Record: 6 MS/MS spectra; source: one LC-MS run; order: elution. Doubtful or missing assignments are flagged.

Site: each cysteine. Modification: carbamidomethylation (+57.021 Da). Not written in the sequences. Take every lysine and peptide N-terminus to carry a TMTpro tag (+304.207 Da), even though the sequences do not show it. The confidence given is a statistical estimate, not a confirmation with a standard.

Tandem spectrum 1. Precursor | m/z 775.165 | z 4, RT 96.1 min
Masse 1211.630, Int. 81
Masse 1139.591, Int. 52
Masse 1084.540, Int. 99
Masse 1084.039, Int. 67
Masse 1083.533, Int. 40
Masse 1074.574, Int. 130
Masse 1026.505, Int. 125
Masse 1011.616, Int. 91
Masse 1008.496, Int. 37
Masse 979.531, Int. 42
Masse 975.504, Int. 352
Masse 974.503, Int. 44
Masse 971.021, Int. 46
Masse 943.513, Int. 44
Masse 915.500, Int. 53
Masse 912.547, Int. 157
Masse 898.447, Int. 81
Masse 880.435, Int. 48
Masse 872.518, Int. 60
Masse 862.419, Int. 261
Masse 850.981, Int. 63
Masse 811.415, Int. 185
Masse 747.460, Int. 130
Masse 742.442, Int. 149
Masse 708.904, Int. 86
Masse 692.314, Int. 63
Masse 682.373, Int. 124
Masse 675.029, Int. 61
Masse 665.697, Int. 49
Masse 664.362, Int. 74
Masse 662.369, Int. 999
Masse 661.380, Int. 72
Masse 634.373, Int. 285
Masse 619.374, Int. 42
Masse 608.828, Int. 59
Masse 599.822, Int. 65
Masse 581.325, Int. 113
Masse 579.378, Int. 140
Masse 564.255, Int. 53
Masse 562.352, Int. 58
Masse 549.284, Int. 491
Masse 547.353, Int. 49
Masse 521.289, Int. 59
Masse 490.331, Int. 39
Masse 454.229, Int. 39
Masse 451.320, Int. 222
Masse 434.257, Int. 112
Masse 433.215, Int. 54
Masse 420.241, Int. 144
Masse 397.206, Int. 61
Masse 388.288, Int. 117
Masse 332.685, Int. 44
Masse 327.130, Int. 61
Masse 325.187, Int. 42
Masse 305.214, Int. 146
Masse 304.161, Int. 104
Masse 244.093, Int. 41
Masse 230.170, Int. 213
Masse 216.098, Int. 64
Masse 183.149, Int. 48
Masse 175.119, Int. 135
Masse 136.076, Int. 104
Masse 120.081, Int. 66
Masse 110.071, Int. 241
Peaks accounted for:
175.119,y1 +R
433.215,y4 +GSN
564.255,y5 +M
692.314,y6 +Q
862.419,y8 +GL
975.504,y9 +I
1074.574,y10 +V
1211.630,y11 +H
850.981,y13^2 +GK
915.500,y14^2 +E
979.531,y15^2 +Q
434.257,b1 +E
581.325,b2 +F
682.373,b3 +T
811.415,b4 +E
898.447,b5 +S
1026.505,b6 +Q
1139.591,b7 +L
943.513,b11^2
675.029,b12^3 +H
971.021,y15-17^2
664.362,b3-18
880.435,b5-18
1008.496,b6-18
619.374,int EGK
110.071,Imm-H
120.081,Imm-F
305.214,whole tag
First choice: EFTESQLQEGKHVIGLQMGSNR as its M+1 isotope (confidence 99%)
Source protein: Transgelin (TAGLN, Q01995); Residues whose order the peaks leave open: G10-K11, G15-L16, G19-N21

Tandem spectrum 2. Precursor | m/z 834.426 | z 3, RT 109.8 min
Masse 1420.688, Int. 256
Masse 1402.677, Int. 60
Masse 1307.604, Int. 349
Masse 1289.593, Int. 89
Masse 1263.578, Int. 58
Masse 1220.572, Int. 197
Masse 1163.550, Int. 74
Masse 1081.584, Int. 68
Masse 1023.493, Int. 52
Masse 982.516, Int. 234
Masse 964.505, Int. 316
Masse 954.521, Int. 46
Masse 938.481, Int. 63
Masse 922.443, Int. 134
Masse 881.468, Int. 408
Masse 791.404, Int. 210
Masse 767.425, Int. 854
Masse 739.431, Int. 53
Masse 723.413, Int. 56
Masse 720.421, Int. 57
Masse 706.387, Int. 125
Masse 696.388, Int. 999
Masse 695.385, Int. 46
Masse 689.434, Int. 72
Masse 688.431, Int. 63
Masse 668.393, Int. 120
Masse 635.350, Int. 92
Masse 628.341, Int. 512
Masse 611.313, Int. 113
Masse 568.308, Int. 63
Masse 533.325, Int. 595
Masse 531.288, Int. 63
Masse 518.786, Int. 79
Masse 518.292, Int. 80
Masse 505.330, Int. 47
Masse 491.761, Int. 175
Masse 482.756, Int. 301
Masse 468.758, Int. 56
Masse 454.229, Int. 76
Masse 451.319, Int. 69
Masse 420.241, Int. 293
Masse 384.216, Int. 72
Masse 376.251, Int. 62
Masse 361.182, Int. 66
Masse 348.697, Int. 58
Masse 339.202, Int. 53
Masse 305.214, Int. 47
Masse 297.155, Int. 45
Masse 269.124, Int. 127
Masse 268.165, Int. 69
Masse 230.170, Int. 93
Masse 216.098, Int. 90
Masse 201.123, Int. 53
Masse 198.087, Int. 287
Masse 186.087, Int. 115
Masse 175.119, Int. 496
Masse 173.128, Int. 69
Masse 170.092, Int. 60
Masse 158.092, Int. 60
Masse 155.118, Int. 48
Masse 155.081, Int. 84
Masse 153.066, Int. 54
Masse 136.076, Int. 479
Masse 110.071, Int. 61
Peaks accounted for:
175.119,y1 +R
361.182,y3 +AD
531.288,y5 +GI
628.341,y6 +P
791.404,y7 +Y
922.443,y8 +M
1023.493,y9 +T
1163.550,y11 +GT[Dehydrated]
1220.572,y12 +G
1307.604,y13 +S
1420.688,y14 +L
420.241,b1 +D
533.325,b2 +L
696.388,b3 +Y
767.425,b4 +A
881.468,b5 +N
982.516,b6 +T
1081.584,b7 +V
158.092,y1-17
611.313,y6-17
1289.593,y13-18
1402.677,y14-18
964.505,b6-18
505.330,a2
668.393,a3
739.431,a4
954.521,a6
155.081,int PG
173.128,int TV-28
186.087,int AN
198.087,int GGT[Dehydrated]
201.123,int TV
216.098,int NT
268.165,int PGI
339.202,int PGIA
454.229,int PGIAD
136.076,Imm-Y
305.214,whole tag
First choice: DLYANTVLSGGT[Dehydrated]TMYPGIADR (confidence 80%); else another sequence or form (confidence 20%)

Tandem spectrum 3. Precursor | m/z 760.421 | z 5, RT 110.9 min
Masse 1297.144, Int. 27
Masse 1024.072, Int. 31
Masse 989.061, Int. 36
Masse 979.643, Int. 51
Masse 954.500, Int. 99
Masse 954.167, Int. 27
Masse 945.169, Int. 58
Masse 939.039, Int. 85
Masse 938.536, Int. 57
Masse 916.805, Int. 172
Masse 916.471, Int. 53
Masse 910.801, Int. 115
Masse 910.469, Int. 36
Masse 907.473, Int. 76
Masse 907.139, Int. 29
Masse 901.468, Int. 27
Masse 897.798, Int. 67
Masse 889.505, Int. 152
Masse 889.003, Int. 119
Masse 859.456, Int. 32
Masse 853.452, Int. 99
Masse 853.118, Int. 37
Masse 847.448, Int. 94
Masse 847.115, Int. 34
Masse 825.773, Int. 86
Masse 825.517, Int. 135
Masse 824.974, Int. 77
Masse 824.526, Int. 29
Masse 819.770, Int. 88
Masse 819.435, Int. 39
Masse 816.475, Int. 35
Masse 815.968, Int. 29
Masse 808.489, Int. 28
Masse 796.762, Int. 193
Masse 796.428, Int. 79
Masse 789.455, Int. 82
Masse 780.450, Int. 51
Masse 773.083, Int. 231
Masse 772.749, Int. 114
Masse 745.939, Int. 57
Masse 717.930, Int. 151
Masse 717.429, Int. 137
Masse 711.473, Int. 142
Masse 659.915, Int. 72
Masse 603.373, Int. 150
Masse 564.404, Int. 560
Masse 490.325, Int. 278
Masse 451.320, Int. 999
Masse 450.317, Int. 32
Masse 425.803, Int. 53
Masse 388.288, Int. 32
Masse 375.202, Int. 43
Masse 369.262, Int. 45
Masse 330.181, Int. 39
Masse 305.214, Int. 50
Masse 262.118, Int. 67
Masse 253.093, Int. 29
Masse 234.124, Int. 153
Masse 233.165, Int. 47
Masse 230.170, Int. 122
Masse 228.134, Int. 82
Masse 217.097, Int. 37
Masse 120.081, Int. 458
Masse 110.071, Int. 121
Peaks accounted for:
451.320,y1 +K
564.404,y2 +I
711.473,y3 +F
825.517,y4 +N
369.262,b1^2 +K
425.803,b2^2 +I
979.643,b3 +E
490.325,b3^2
603.373,b5^2 +PE
659.915,b6^2 +L
717.429,b7^2 +D
745.939,b8^2 +G
789.455,b9^2 +S
824.974,b10^2 +A
889.003,b11^2 +Q
938.536,b12^2 +V
989.061,b13^2 +T
772.749,b16^3 +SHD
796.428,b17^3 +A
916.471,b21^3
954.167,b22^3 +L
808.489,y4-17
859.456,y13-17^2
780.450,b9-18^2
815.968,b10-18^2
1024.072,b14-17^2
228.134,int QV
234.124,int NF-28
253.093,int HD
262.118,int NF
375.202,int INF
110.071,Imm-H
120.081,Imm-F
305.214,whole tag
717.930,b7^2 M+1
773.083,b16^3 M+1
796.762,b17^3 M+1
816.475,b10-18^2 M+1
889.505,b11^2 M+1
939.039,b12^2 M+1
First choice: KIEPELDGSAQVTSHDASTN[Deamidated]GLINFIK (confidence 98%)
Source protein: Glucose-6-phosphate isomerase (GPI, P06744); Residues whose order the peaks leave open: P4-E5, S14-D16, S18-G21

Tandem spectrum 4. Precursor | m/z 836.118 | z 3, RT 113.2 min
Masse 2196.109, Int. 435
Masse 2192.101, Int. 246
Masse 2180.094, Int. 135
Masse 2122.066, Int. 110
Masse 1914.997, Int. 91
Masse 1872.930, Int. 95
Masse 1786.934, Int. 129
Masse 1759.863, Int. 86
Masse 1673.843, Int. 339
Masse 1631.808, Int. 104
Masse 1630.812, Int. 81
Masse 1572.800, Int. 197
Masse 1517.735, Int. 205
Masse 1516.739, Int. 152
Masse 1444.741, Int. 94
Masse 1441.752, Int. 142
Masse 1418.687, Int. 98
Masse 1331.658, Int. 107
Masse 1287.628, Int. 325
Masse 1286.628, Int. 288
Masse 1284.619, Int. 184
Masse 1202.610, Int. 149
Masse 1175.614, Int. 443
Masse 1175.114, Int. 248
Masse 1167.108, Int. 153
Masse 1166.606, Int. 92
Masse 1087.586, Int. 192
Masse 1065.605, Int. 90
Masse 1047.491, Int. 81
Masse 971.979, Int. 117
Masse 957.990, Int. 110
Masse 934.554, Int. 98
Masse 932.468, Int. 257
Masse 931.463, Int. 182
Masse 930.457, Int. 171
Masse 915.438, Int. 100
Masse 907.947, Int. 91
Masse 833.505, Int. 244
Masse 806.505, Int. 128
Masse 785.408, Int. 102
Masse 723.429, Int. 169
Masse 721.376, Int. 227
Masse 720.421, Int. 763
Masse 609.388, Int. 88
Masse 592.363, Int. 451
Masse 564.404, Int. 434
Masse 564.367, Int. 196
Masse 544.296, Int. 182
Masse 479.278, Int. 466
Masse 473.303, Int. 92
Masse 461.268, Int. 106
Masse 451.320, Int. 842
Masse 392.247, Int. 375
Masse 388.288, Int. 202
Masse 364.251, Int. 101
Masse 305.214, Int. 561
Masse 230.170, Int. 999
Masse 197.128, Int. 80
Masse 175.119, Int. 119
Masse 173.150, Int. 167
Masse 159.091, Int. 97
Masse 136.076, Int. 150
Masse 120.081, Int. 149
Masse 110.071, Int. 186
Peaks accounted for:
451.320,y1 +K
564.404,y2 +L
806.505,y4 +NQ
1065.605,y6 +QM
1202.610,y7 +D[Cation:Na]
1331.658,y8 +E
1444.741,y9 +L
1572.800,y11 +GA
1673.843,y12 +T
1786.934,y13 +I
1914.997,y14 +Q
957.990,y14^2
392.247,b1 +S
479.278,b2 +S
592.363,b3 +I
720.421,b4 +Q
833.505,b5 +I
934.554,b6 +T
1441.752,b11
461.268,b2-18
364.251,a1
564.367,a3
305.214,whole tag
First choice: SSIQITGALEDQMNQLK with a sodium ion in place of a proton (+21.982 Da) (unlocalised) (confidence 90%)
Source protein: Alpha-actinin-2 (ACTN2, P35609)

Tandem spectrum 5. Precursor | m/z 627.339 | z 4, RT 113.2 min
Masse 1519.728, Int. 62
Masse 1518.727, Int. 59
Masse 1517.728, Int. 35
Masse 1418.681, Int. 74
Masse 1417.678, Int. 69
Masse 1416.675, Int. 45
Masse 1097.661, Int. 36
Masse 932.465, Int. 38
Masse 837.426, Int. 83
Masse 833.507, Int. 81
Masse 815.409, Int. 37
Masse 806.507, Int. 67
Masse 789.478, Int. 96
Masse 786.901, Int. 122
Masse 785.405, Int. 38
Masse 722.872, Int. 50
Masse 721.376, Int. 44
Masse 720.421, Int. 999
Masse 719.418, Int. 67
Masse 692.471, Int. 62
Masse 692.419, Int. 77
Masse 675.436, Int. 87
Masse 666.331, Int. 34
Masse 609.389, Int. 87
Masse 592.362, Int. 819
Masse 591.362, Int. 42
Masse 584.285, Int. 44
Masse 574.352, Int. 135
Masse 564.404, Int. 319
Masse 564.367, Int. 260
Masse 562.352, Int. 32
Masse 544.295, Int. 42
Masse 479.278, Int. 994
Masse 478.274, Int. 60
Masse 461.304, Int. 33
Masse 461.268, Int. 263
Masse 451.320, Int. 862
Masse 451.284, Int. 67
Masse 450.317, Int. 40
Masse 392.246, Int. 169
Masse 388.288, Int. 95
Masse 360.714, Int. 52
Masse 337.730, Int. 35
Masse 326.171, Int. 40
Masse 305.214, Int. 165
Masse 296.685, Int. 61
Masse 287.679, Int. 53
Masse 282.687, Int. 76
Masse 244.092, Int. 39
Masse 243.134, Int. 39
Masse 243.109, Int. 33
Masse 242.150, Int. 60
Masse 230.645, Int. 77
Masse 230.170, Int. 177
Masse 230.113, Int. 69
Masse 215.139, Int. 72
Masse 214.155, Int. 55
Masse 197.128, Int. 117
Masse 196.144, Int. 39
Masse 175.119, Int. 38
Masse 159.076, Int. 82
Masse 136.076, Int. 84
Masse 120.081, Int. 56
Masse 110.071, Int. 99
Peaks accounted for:
451.320,y1 +K
564.404,y2 +L
806.507,y4 +NQ
666.331,y8^2
722.872,y9^2 +L
786.901,y11^2 +GA
837.426,y12^2 +T
392.246,b1 +S
479.278,b2 +S
592.362,b3 +I
720.421,b4 +Q
833.507,b5 +I
675.436,y3-17
789.478,y4-17
461.268,b2-18
574.352,b3-18
451.284,a2
564.367,a3
159.076,int TG
197.128,int IT-18
214.155,int IQ-28
215.139,int IT
230.113,int TGA
242.150,int IQ
243.109,int NQ
243.134,int LE
305.214,whole tag
First choice: SSIQITGALEDQMNQLK with a sodium ion in place of a proton (+21.982 Da); the site is not settled (confidence 90%)
Source protein: Alpha-actinin-2 (ACTN2, P35609)

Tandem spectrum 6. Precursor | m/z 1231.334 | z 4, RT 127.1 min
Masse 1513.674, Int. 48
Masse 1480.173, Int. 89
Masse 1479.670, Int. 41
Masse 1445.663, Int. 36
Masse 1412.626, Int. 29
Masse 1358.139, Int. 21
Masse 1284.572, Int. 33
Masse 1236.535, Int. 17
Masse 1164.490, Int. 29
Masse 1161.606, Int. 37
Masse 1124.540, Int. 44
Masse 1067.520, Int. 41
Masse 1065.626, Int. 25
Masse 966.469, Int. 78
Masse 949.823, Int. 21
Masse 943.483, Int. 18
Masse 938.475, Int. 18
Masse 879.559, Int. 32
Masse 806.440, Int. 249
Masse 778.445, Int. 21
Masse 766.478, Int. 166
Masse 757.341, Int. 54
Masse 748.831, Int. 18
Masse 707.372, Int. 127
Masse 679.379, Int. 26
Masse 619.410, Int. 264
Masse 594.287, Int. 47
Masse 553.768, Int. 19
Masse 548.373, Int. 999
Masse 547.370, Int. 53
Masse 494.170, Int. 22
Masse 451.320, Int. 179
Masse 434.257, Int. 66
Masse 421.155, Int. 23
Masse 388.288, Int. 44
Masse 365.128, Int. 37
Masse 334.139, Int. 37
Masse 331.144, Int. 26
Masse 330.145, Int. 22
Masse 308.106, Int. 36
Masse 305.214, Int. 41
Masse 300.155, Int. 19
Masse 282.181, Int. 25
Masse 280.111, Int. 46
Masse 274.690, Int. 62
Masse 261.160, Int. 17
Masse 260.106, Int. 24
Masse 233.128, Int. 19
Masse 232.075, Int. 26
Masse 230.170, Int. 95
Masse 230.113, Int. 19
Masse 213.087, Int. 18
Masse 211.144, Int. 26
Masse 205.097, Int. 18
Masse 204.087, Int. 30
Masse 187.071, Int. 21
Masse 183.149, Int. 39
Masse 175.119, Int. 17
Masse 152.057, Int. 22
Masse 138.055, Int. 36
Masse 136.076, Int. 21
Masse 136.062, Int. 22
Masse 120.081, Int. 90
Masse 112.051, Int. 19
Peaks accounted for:
451.320,y1 +K
548.373,y2 +P
274.690,y2^2
619.410,y3 +A
766.478,y4 +F
879.559,y5 +L
1065.626,y7 +GE
434.257,b1 +E
594.287,b2 +C
707.372,b3 +L
806.440,b4 +V
966.469,b5 +C
1067.520,b6 +T
1124.540,b7 +G
1284.572,b8 +C
1412.626,b9 +Q
1513.674,b10 +T
1479.670,b23^2
679.379,a3
778.445,a4
938.475,a5
183.149,int PL-28
187.071,int GE
205.097,int FG
211.144,int PL
213.087,int DP
230.113,int QT
232.075,int AC
260.106,int VC
261.160,int LF
280.111,int CF-28
282.181,int PLA
300.155,int GEL
308.106,int CF
331.144,int CVA
334.139,int FGE
365.128,int CFG
421.155,int PYC
494.170,int CFGE
120.081,Imm-F
136.076,Imm-Y
305.214,whole tag
1480.173,b23^2 M+1
First choice: ECLVCTGCQTPLAGQQFTSRDEDPYCVACFGELFAPK as its M+2 isotope (confidence 90%)
Source protein: Four and a half LIM domains protein 3 (FHL3, Q13643); Residues whose order the peaks leave open: P11-D23, P24-F30, G31-E32

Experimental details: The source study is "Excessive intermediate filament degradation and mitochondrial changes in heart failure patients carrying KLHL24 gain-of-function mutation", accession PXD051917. The material is from Homo sapiens. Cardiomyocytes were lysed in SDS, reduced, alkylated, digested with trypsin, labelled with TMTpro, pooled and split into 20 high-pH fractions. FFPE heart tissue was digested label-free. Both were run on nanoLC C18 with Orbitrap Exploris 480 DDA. Cleaved with trypsin. How were the spectra acquired? On Orbitrap Exploris 480, using HCD.